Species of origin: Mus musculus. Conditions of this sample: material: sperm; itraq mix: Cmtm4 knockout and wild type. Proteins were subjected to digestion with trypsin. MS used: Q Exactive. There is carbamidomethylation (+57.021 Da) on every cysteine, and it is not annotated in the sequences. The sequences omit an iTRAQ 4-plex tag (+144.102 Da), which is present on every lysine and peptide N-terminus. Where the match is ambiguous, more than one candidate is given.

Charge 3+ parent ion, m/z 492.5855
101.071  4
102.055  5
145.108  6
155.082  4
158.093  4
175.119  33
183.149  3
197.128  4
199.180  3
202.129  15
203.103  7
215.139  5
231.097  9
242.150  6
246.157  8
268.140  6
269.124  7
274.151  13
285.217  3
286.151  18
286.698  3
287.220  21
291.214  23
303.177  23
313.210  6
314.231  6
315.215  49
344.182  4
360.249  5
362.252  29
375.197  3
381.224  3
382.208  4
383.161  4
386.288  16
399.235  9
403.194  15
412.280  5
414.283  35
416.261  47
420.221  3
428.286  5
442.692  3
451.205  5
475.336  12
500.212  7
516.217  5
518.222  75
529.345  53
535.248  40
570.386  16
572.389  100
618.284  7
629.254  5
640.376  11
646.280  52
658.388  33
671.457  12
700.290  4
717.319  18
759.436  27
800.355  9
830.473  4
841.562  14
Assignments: y1 +R at 175.119, y2 +Q at 303.177, y3 +L at 416.261, y4 +I at 529.345, y5 +E at 658.388, y6 +T at 759.436, y7 +A at 830.473, b1 +E at 274.151, b2 +E at 403.194, b3 +D at 518.222, b4 +Q at 646.280, b5 +A at 717.319, y1-NH3 at 158.093, y2-NH3 at 286.151, y3-NH3 at 399.235, y5-H2O at 640.376, b3-H2O at 500.212, b4-NH3 at 629.254, b5-NH3 at 700.290, b6-H2O at 800.355, a1 at 246.157, a2 at 375.197, a4 at 618.284, TE-CO internal at 203.103, TE internal at 231.097, LQ internal at 242.150, TEI internal at 344.182, imm(Q) at 101.071, imm(E) at 102.055, tag ion at 145.108
Leading candidate: EEDQATEILQR
Confidence: 99%
Formula: C58[13C]3H102N17[15N]O24 | Monoisotopic mass: 1474.7385 Da | Precursor error: -2.6 ppm | From protein: Solute carrier family 2, facilitated glucose transporter member 3 (Slc2a3, P32037) | Species: Mus musculus | Stretches of unproven order: none